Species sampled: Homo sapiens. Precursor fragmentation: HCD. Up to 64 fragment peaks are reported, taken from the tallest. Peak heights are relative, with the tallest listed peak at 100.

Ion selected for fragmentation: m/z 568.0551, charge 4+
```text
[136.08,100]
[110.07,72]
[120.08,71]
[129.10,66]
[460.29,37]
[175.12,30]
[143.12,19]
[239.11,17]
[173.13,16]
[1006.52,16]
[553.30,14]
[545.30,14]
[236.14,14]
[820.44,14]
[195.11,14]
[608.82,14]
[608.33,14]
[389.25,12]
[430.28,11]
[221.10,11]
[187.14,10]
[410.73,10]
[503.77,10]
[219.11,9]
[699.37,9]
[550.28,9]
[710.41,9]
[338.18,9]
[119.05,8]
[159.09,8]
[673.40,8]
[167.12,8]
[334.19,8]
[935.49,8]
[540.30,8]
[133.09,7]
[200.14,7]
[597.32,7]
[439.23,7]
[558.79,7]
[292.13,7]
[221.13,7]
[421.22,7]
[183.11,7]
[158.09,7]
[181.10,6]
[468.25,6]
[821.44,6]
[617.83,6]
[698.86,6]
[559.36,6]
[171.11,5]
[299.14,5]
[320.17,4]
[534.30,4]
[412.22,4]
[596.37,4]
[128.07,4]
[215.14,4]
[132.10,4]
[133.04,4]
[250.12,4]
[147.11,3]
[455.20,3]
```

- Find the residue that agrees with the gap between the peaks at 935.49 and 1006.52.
  Observed difference: 71.03. Matching residue: alanine (A). Residue mass: 71.04.

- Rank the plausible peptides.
  * GIKPSINYYQVADFKDALAR [0.99]

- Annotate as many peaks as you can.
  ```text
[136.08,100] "imm Y"
[110.07,72] "n/a"
[120.08,71] "imm F"
[129.10,66] "n/a"
[460.29,37] "n/a"
[175.12,30] "y1"
[143.12,19] "a2"
[239.11,17] "n/a"
[173.13,16] "n/a"
[1006.52,16] "y9"
[553.30,14] "y10^2"
[545.30,14] "y5"
[236.14,14] "n/a"
[820.44,14] "n/a"
[195.11,14] "n/a"
[608.82,14] "y11-17^2"
[608.33,14] "y11-18^2"
[389.25,12] "n/a"
[430.28,11] "y4"
[221.10,11] "n/a"
[187.14,10] "n/a"
[410.73,10] "y7^2"
[503.77,10] "y9^2"
[219.11,9] "n/a"
[699.37,9] "n/a"
[550.28,9] "n/a"
[710.41,9] "b7"
[338.18,9] "n/a"
[119.05,8] "n/a"
[159.09,8] "n/a"
[673.40,8] "y6"
[167.12,8] "n/a"
[334.19,8] "n/a"
[935.49,8] "y8"
[540.30,8] "n/a"
[133.09,7] "n/a"
[200.14,7] "n/a"
[597.32,7] "n/a"
[439.23,7] "n/a"
[558.79,7] "n/a"
[292.13,7] "internal YQ"
[221.13,7] "n/a"
[421.22,7] "n/a"
[183.11,7] "n/a"
[158.09,7] "y1-17"
[181.10,6] "n/a"
[468.25,6] "y8^2"
[821.44,6] "n/a"
[617.83,6] "n/a"
[698.86,6] "y12^2"
[559.36,6] "n/a"
[171.11,5] "b2"
[299.14,5] "n/a"
[320.17,4] "n/a"
[534.30,4] "n/a"
[412.22,4] "internal PSIN"
[596.37,4] "b6"
[128.07,4] "n/a"
[215.14,4] "n/a"
[132.10,4] "n/a"
[133.04,4] "n/a"
[250.12,4] "n/a"
[147.11,3] "n/a"
[455.20,3] "n/a"
```

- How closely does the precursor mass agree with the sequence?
  Calculation gives m/z 568.0548, hence an error of +0.5 ppm.